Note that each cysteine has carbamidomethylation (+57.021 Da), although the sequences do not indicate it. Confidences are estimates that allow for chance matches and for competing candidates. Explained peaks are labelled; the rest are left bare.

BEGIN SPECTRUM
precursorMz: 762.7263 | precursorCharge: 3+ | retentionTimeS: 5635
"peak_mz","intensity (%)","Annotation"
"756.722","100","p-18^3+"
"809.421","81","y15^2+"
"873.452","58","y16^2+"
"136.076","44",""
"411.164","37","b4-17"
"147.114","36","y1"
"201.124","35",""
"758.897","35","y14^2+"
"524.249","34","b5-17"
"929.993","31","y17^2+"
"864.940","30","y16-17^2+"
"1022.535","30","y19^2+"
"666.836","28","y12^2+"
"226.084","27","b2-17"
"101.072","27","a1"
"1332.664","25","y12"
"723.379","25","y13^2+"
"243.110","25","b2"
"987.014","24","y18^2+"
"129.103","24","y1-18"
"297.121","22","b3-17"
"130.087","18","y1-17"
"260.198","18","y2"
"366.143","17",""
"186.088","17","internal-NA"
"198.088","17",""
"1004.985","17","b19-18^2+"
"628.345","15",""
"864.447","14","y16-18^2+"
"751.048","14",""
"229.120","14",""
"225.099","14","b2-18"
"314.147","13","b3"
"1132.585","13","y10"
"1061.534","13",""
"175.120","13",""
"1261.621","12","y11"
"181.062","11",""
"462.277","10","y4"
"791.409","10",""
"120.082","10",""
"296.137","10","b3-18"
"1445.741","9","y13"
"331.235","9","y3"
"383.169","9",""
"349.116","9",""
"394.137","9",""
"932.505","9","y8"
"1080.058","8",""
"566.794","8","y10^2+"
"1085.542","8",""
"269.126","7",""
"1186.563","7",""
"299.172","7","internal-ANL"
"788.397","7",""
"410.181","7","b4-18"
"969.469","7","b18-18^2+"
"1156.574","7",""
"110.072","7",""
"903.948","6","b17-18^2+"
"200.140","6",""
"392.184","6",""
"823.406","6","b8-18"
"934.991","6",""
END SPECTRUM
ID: QNANLQTAIAEAEQRGEMALK
Probability correct: 99%
Other candidates: none close
Molecular formula: C94H160N30O34S | Mass error: +6.0 ppm | Source protein: Keratin, type II cytoskeletal 2 oral (KRT76, Q01546) | Taxon: Homo sapiens

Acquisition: Biological source: Homo sapiens. Experimental condition: material: saliva; clinical group: healthy. Enzymatic digestion was performed using trypsin. Note that fragmentation was by HCD.